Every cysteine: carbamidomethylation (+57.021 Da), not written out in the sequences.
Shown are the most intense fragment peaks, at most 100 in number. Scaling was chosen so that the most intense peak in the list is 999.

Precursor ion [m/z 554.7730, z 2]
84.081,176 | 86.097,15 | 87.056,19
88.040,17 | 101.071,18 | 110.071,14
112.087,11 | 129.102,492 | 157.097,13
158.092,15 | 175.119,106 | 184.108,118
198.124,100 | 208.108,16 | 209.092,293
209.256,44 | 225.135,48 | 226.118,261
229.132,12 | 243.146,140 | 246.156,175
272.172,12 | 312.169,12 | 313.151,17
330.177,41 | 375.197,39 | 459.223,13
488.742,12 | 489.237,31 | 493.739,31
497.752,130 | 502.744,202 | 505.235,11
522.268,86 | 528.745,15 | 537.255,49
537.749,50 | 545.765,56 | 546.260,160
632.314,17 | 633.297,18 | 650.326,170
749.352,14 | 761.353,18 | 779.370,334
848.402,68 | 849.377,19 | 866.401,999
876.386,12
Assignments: {"y7": 866.401, "y6": 779.370, "b2-NH3": 226.118, "K-NH3 immonium": 84.081, "y2": 246.156, "y5": 650.326, "p-NH3++": 546.260, "b2": 243.146, "y8++": 497.752, "y1": 175.119, "y4": 522.268, "p-H2O++": 545.765, "b2-H2O": 225.135, "b3": 330.177, "y3": 375.197, "y8-NH3++": 489.237, "a1": 87.056, "y7-NH3": 849.377, "Q immonium": 101.071, "y5-NH3": 633.297, "y6-H2O": 761.353, "b3-NH3": 313.151, "y5-H2O": 632.314, "y1-NH3": 158.092, "b4": 459.223, "y8-H2O++": 488.742, "y2-NH3": 229.132, "b3-H2O": 312.169, "R-NH3 immonium": 112.087, "y4-NH3": 505.235}
Ranking: {"NKSEQFEAR": "99%"}
Molecular formula: C46H73N15O17
Share of listed intensity explained: 67%
Bond coverage: 8 of 8

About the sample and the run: Material from Burkholderia sp. H5.7(2011) was analysed. Enzymatic digestion was performed using trypsin. Instrument: Q Exactive.